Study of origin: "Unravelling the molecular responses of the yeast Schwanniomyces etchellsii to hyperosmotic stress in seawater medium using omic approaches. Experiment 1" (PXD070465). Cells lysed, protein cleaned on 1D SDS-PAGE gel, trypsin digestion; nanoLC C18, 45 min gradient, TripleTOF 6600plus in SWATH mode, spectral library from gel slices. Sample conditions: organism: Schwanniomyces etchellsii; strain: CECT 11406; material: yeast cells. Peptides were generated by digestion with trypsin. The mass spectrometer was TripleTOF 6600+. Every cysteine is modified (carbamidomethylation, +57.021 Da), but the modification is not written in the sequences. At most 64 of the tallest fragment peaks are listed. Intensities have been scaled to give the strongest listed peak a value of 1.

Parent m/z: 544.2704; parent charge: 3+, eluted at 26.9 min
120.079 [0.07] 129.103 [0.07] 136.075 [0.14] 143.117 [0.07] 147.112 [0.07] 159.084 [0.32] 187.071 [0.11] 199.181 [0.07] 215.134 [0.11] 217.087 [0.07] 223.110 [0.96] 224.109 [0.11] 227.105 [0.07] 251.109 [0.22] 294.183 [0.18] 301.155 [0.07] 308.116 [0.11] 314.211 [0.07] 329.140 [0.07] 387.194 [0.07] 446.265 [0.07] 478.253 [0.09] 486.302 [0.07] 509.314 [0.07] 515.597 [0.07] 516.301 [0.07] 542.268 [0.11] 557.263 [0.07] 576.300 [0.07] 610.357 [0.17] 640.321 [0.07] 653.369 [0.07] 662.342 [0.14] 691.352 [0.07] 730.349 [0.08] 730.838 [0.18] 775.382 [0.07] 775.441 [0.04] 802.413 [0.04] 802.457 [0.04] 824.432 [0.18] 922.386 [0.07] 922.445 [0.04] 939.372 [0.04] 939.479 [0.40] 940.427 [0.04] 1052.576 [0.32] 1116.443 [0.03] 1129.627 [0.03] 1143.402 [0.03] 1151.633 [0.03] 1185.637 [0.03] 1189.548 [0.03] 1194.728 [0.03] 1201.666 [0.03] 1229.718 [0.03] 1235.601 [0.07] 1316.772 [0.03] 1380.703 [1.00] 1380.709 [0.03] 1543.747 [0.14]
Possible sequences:
#1 SYGGDVIDDVTSKFK, probability 0.99
Theoretical neutral mass: 1629.7886 Da | Precursor error: +0.5 ppm | Intensity explained: 53% | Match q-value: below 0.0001 | Measured neutral mass: 1629.789 Da
Peak labels:
120.079 [0.07](Imm-F) 129.103 [0.07](y1-H2O) 136.075 [0.14](Imm-Y) 143.117 [0.07](unknown) 147.112 [0.07](y1) 159.084 [0.32](unknown) 187.071 [0.11](unknown) 199.181 [0.07](unknown) 215.134 [0.11](unknown) 217.087 [0.07](unknown) 223.110 [0.96](a2) 224.109 [0.11](unknown) 227.105 [0.07](unknown) 251.109 [0.22](unknown) 294.183 [0.18](y2) 301.155 [0.07](unknown) 308.116 [0.11](unknown) 314.211 [0.07](unknown) 329.140 [0.07](unknown) 387.194 [0.07](unknown) 446.265 [0.07](unknown) 478.253 [0.09](unknown) 486.302 [0.07](unknown) 509.314 [0.07](y4) 515.597 [0.07](unknown) 516.301 [0.07](unknown) 542.268 [0.11](unknown) 557.263 [0.07](unknown) 576.300 [0.07](unknown) 610.357 [0.17](y5) 640.321 [0.07](unknown) 653.369 [0.07](unknown) 662.342 [0.14](y12 2+) 691.352 [0.07](unknown) 730.349 [0.08](unknown) 730.838 [0.18](unknown) 775.382 [0.07](unknown) 775.441 [0.04](unknown) 802.413 [0.04](unknown) 802.457 [0.04](unknown) 824.432 [0.18](unknown) 922.386 [0.07](b9) 922.445 [0.04](y8-NH3) 939.372 [0.04](unknown) 939.479 [0.40](y8) 940.427 [0.04](unknown) 1052.576 [0.32](y9) 1116.443 [0.03](unknown) 1129.627 [0.03](unknown) 1143.402 [0.03](unknown) 1151.633 [0.03](y10) 1185.637 [0.03](unknown) 1189.548 [0.03](unknown) 1194.728 [0.03](unknown) 1201.666 [0.03](unknown) 1229.718 [0.03](unknown) 1235.601 [0.07](unknown) 1316.772 [0.03](unknown) 1380.703 [1.00](y13) 1380.709 [0.03](unknown) 1543.747 [0.14](y14)